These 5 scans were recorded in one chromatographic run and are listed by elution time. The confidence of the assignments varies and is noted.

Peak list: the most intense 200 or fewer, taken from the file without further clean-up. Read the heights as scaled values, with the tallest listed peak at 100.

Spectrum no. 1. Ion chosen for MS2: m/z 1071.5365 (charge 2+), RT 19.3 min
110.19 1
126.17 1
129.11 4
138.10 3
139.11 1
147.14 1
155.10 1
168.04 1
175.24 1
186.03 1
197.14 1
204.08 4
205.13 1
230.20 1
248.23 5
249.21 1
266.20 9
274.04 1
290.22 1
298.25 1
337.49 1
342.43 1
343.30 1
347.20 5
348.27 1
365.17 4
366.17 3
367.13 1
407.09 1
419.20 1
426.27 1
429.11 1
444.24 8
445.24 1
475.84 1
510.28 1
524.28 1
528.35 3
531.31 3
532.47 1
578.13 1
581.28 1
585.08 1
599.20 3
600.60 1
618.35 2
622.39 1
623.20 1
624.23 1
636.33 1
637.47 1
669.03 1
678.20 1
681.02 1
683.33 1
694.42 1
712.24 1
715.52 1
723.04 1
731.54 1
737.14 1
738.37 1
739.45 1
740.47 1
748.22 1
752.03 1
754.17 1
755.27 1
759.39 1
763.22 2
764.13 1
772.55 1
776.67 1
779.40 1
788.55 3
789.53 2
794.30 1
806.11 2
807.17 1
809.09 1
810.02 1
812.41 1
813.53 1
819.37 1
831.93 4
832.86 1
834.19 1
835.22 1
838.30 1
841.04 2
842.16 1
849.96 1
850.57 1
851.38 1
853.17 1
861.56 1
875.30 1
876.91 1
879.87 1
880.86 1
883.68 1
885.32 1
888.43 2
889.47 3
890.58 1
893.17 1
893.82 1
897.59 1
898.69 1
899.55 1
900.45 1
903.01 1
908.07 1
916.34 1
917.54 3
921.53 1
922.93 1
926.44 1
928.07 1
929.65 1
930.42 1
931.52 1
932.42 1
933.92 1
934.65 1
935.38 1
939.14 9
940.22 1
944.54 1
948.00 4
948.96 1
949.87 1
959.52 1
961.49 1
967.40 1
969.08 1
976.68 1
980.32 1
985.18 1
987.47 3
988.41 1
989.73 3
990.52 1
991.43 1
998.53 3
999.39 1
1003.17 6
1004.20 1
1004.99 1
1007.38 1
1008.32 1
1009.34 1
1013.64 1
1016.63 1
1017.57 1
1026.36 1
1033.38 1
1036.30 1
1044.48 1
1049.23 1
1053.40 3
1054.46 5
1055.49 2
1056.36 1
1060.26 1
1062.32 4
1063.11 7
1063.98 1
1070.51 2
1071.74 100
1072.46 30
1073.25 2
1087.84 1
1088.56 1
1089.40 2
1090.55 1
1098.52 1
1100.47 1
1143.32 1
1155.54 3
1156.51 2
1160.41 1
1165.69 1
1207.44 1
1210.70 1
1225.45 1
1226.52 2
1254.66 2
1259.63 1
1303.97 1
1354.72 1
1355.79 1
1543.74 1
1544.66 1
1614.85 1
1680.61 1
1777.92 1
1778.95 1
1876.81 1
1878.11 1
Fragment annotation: 129.11 -> y1-H2O, 147.14 -> y1, 230.20 -> y2-H2O, 248.23 -> y2, 266.20 -> b2, 347.20 -> y3, 365.17 -> b3, 426.27 -> y4-H2O, 444.24 -> y4, 445.24 -> y4 isotope, 510.28 -> b4-H2O, 528.35 -> b4, 531.31 -> y5, 532.47 -> y5 isotope, 581.28 -> b5-H2O, 599.20 -> b5, 618.35 -> y6, 731.54 -> y7, 759.39 -> b6, 772.55 -> y14++, 788.55 -> y8, 789.53 -> y8 isotope, 888.43 -> b7, 889.47 -> y16++, 900.45 -> y9-NH3, 917.54 -> y9, 939.14 -> y17++, 948.00 -> b17++, 959.52 -> a8, 987.47 -> b8, 988.41 -> b8 isotope, 1003.17 -> y18++, 1054.46 -> y10, 1055.49 -> y10 isotope, 1062.32 -> parent-H2O++, 1088.56 -> b9, 1155.54 -> y11, 1156.51 -> y11 isotope, 1207.44 -> b10-H2O, 1225.45 -> b10, 1254.66 -> y12, 1354.72 -> b11, 1355.79 -> b11 isotope, 1543.74 -> y14, 1544.66 -> y14 isotope, 1614.85 -> y15, 1680.61 -> b15-H2O
Putative peptide: HKVYAC[Carbamidomethyl]EVTHQ[Deamidated]GLSSPVTK (confidence 99%)

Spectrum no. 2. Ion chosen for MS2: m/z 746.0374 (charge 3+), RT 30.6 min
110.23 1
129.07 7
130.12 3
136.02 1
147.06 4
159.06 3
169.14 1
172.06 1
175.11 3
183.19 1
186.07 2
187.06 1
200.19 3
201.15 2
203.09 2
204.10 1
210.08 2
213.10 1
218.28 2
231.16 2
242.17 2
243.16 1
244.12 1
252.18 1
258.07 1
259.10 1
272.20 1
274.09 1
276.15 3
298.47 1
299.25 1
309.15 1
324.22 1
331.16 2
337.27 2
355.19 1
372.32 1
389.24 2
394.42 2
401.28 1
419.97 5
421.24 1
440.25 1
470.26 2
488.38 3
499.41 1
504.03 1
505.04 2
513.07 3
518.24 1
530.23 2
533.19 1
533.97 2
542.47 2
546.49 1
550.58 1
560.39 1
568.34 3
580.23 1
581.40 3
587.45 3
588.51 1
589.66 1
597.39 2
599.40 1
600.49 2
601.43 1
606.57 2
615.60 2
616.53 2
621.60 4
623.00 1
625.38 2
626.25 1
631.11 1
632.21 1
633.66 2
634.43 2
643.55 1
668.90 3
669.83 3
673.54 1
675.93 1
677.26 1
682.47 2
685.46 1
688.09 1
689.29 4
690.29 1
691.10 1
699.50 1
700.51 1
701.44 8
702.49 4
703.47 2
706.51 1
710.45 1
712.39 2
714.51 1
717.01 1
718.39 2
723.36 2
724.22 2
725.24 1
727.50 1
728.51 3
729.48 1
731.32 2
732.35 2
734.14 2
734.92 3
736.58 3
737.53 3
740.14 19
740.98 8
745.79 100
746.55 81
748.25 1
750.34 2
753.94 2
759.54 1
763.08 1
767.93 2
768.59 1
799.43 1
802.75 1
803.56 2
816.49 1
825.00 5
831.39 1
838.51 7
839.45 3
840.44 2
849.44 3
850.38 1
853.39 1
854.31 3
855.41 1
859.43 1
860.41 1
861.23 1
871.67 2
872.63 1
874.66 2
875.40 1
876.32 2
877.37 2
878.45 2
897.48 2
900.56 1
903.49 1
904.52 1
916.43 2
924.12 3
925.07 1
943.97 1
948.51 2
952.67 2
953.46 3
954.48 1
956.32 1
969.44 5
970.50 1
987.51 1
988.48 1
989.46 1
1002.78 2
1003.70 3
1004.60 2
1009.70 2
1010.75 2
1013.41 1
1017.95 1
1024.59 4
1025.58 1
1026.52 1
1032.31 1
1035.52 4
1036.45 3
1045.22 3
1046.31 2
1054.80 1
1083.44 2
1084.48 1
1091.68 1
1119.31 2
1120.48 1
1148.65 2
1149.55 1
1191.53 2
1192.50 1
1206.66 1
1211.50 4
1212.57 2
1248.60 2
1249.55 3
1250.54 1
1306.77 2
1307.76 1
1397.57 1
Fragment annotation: 159.06 -> immonium W, 172.06 -> b2, 175.11 -> y1, 231.16 -> a3, 276.15 -> y2, 389.24 -> y3, 488.38 -> y4, 530.23 -> b5, 542.47 -> b10++, 587.45 -> y5, 588.51 -> y5 isotope, 606.57 -> b11++, 701.44 -> y6, 702.49 -> y6 isotope, 712.39 -> a7, 723.36 -> b7-NH3, 767.93 -> b13++, 825.00 -> b14++, 838.51 -> y7, 839.45 -> y7 isotope, 874.66 -> b15++, 924.12 -> b16++, 969.44 -> b9, 970.50 -> b9 isotope, 1024.59 -> y8, 1025.58 -> y8 isotope, 1083.44 -> b10, 1084.48 -> b10 isotope, 1211.50 -> b11, 1212.57 -> b11 isotope, 1397.57 -> b12
Putative peptide: GNSDRPLNDNQWHNVVITR picked at isotope +1 (confidence 90%)

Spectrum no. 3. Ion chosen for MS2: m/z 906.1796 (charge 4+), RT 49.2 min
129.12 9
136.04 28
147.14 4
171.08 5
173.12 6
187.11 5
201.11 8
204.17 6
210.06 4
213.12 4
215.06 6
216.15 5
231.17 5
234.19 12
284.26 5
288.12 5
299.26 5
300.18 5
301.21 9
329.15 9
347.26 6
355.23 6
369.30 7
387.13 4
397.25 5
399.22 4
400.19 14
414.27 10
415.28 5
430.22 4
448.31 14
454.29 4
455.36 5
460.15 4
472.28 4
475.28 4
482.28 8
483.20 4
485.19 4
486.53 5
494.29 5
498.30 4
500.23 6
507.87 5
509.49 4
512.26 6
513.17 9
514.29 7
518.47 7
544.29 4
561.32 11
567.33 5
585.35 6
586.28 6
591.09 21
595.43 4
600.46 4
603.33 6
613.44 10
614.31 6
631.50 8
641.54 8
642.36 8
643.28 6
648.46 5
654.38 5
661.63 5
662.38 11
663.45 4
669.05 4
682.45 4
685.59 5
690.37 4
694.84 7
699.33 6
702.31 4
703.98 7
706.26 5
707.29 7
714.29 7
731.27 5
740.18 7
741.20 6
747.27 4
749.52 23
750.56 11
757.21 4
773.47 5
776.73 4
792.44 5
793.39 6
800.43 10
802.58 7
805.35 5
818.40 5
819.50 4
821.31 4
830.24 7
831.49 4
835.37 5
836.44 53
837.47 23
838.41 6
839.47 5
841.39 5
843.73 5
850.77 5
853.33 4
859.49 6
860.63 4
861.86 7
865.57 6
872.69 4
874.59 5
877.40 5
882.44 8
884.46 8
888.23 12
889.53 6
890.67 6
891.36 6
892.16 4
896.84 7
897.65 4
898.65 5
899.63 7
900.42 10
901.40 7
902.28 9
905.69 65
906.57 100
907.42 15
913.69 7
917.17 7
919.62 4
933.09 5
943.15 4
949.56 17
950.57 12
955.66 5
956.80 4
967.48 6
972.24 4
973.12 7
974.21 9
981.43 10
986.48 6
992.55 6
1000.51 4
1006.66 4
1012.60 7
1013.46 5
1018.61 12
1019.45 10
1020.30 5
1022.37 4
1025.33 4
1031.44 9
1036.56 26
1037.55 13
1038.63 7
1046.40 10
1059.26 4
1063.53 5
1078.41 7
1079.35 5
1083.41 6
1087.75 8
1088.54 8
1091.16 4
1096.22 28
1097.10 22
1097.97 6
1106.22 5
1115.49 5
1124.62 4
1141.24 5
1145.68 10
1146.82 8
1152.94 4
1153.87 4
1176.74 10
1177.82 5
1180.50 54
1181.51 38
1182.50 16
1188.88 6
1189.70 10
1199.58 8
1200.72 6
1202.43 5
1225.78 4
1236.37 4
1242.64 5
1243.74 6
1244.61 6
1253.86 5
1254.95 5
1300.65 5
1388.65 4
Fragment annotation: 129.12 -> y1-H2O, 136.04 -> immonium Y, 147.14 -> y1, 187.11 -> a2, 215.06 -> b2, 234.19 -> y2, 329.15 -> b3, 347.26 -> y3, 400.19 -> b4, 430.22 -> y4-H2O, 448.31 -> y4, 475.28 -> y9++, 513.17 -> b5, 544.29 -> y5-NH3, 561.32 -> y5, 662.38 -> y6, 663.45 -> y6 isotope, 749.52 -> y7, 750.56 -> y7 isotope, 836.44 -> y8, 837.47 -> y8 isotope, 882.44 -> b9-NH3, 917.17 -> y17++, 949.56 -> y9, 950.57 -> y9 isotope, 986.48 -> b10, 1018.61 -> y10-H2O, 1019.45 -> y10-H2O isotope, 1036.56 -> y10, 1037.55 -> y10 isotope, 1096.22 -> y20++, 1189.70 -> y22++, 1199.58 -> y11, 1200.72 -> y11 isotope, 1300.65 -> y12
Putative peptide: VDNALQSGNSQESVTEQ[Deamidated]DSKDSTYSLSSTLTLSK picked at isotope +1 (confidence 70%) / VDNALQ[Deamidated]SGNSQESVTEQDSKDSTYSLSSTLTLSK picked at isotope +1 (confidence 20%)

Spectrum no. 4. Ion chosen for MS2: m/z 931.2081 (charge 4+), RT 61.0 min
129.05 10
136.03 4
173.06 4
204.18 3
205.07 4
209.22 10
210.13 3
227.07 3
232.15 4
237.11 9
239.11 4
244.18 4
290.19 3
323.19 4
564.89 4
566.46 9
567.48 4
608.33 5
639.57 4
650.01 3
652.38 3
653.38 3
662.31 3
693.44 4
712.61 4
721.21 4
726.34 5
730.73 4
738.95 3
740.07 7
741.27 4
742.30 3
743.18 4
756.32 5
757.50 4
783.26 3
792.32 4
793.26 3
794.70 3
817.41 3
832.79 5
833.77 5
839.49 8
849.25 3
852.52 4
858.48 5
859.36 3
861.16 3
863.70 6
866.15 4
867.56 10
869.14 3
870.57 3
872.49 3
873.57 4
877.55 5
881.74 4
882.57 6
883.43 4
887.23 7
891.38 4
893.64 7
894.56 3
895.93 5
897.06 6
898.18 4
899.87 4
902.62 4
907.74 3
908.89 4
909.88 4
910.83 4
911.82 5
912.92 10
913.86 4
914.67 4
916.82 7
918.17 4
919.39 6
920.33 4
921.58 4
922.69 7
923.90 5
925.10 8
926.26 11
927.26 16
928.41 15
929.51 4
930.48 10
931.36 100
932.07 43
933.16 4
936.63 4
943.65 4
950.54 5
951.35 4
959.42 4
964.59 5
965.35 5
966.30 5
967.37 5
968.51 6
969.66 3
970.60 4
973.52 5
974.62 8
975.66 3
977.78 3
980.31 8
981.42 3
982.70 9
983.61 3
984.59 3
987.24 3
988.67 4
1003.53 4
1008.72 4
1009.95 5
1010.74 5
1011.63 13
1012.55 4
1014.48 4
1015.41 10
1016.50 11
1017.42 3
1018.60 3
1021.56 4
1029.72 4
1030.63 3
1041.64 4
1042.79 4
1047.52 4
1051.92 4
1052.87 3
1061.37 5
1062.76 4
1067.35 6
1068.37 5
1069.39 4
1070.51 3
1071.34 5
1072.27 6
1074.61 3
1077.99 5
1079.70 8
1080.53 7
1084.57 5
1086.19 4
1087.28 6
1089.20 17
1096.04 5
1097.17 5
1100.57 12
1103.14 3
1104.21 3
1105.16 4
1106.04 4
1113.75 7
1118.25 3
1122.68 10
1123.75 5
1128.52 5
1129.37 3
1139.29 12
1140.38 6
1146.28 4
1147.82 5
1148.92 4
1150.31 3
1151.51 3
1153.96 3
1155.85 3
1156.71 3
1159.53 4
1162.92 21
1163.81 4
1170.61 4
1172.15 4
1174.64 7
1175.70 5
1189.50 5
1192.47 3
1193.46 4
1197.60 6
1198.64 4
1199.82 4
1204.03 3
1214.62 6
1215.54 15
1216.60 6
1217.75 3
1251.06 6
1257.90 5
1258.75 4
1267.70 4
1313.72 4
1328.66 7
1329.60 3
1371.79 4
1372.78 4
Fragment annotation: 209.22 -> a2, 237.11 -> b2, 693.44 -> b7, 740.07 -> b15++, 756.32 -> y6, 792.32 -> b8, 882.57 -> b18++, 926.26 -> b19++, 964.59 -> b10, 980.31 -> y18++, 982.70 -> b20++, 1015.41 -> y9, 1029.72 -> y19++, 1087.28 -> y20++, 1122.68 -> y21++, 1128.52 -> y10, 1129.37 -> y10 isotope, 1162.92 -> y34+++ or y22-H2O++, 1172.15 -> y22++, 1215.54 -> y11, 1216.60 -> y11 isotope, 1328.66 -> y12, 1329.60 -> y12 isotope
Putative peptide: HVGDLGNVTADKDGVADVSIEDSVISLSGDHC[Carbamidomethyl]IIGR[Deamidated] (confidence 75%)

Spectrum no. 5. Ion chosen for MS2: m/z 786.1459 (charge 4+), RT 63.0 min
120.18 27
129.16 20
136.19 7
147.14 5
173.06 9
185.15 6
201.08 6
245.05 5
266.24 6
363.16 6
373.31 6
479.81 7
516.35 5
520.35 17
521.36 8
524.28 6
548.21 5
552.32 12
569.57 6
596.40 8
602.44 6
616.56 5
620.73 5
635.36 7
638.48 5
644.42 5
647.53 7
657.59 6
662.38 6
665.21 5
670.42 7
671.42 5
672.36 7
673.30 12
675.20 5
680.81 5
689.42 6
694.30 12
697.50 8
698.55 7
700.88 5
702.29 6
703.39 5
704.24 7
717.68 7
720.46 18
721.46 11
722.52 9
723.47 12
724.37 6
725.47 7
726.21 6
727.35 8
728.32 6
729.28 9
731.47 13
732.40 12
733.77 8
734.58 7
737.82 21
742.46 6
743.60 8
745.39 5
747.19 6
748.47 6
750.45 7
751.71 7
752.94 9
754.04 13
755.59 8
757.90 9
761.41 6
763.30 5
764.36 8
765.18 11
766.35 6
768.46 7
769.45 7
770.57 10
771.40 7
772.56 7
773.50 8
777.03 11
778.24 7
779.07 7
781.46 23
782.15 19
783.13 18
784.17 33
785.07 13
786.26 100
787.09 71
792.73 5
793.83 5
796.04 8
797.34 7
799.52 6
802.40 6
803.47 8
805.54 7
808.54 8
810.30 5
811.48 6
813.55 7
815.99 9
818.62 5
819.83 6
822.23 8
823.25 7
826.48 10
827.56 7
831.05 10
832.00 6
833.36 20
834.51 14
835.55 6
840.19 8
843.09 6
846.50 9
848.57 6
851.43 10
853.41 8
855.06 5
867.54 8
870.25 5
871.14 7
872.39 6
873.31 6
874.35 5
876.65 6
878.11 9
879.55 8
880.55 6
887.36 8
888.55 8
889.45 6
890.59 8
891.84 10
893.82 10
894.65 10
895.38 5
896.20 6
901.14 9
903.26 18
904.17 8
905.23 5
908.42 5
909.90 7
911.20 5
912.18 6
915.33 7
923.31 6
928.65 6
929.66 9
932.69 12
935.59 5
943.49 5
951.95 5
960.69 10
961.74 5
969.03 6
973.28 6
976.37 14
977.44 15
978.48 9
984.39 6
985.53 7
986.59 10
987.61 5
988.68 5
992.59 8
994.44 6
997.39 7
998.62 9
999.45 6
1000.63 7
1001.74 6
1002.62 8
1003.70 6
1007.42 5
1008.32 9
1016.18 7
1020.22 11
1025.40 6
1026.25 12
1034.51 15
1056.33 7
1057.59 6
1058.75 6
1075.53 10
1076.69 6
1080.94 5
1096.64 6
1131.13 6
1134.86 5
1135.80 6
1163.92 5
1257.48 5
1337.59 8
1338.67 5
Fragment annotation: 120.18 -> immonium F, 520.35 -> y4, 673.30 -> b6, 720.46 -> y6, 833.36 -> y7, 834.51 -> y7 isotope, 903.26 -> y16++, 932.69 -> y8, 960.69 -> y17++, 976.37 -> b9, 986.59 -> b18++, 1034.51 -> y18++, 1075.53 -> b10, 1076.69 -> b10 isotope, 1337.59 -> b12, 1338.67 -> b12 isotope
Putative peptide: SCRPNDVTCVFDPVHTISHTVISLPTFR (confidence 90%)

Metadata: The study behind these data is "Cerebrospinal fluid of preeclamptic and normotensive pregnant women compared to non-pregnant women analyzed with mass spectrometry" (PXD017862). Species sampled: Homo sapiens. Recorded for this sample: material: cerebrospinal fluid; clinical group: non-pregnant. Enzyme used for proteolysis: trypsin. Fragmentation was carried out by HCD, with Orbitrap Fusion Lumos as the instrument. Expect fragment mass errors of up to 0.5 m/z.